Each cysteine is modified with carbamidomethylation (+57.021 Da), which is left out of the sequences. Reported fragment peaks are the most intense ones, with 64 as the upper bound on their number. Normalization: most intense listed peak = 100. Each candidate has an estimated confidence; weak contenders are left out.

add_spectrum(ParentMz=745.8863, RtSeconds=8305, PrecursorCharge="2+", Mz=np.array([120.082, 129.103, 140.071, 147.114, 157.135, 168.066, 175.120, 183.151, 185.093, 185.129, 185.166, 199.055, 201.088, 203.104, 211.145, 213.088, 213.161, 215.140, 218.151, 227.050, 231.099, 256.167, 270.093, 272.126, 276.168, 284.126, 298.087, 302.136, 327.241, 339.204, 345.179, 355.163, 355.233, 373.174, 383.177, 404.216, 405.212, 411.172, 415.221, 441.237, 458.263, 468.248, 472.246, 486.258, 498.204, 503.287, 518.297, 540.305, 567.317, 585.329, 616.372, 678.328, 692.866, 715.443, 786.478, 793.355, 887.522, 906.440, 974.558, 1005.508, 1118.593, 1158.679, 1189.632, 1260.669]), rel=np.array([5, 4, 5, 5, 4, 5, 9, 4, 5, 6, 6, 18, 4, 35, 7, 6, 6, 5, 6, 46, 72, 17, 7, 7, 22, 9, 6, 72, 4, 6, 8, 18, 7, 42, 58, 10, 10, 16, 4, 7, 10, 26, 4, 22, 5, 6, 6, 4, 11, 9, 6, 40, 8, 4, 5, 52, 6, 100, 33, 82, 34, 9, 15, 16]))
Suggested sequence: TQ(+0.98)AALVLDCLETR
Certainty: secure
Modified residues: deamidation on Q2 | Chemical formula: C62H107N17O23S | Matched intensity: 71% | Organism: Homo sapiens | Residues whose order the peaks leave open: T1-Q2
Identified fragments:
y7	906.440
y8	1005.508
b3	302.136
b2	231.099
y6	793.355
b4	373.174
y5	678.328
a2	203.104
y9	1118.593
b5-H2O	468.248
y2	276.168
b5	486.258
b4-H2O	355.163
internal AAL	256.167
y11	1260.669
y10	1189.632
b6-H2O	567.317
a5	458.263
y3	405.212
b3-H2O	284.126
y1	175.120
b6	585.329
a4	345.179
internal AALV	355.233
internal Q(+0.98)AA	272.126
internal LV-CO	185.166
y4	518.297
internal LV	213.161
b2-H2O	213.088
internal AL	185.129
internal AL-CO	157.135
internal Q(+0.98)A	201.088

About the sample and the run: Species: Homo sapiens. The sample: method: Q Exactive, LC-MS/MS. Proteins were subjected to digestion with trypsin. Fragmentation used: HCD.